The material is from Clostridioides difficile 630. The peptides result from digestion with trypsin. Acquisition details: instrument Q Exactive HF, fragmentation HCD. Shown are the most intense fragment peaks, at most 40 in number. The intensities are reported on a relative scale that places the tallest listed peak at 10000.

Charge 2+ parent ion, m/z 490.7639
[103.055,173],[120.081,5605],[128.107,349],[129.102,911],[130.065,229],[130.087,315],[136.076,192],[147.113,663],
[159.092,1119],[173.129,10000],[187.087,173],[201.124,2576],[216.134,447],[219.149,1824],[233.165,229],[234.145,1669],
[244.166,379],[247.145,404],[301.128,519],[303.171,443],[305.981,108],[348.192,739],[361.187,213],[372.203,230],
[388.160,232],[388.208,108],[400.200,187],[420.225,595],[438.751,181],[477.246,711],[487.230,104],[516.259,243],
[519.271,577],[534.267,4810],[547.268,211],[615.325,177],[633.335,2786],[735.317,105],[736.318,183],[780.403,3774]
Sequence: SLFVGGWSK (prob. 0.99)
Formula: C47H69N11O12
Calculated mass: 979.5127 Da
Precursor mass error: +0.5 ppm
Backbone bonds with an ion: 7 of 8
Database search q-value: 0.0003
Taxon: Clostridioides difficile
Annotated peaks:
120.081  imm(F)
129.102  y1-H2O
130.087  y1-NH3
147.113  y1
159.092  imm(W)
173.129  a2
201.124  b2
216.134  y2-H2O
219.149  internal-FV-CO
234.145  y2
247.145  internal-FV
301.128  internal-GGW
348.192  b3
361.187  internal-FVGG
388.160  internal-GGWS
400.200  internal-VGGW
420.225  y3
477.246  y4
516.259  y5-H2O
534.267  y5
615.325  y6-H2O
633.335  y6
780.403  y7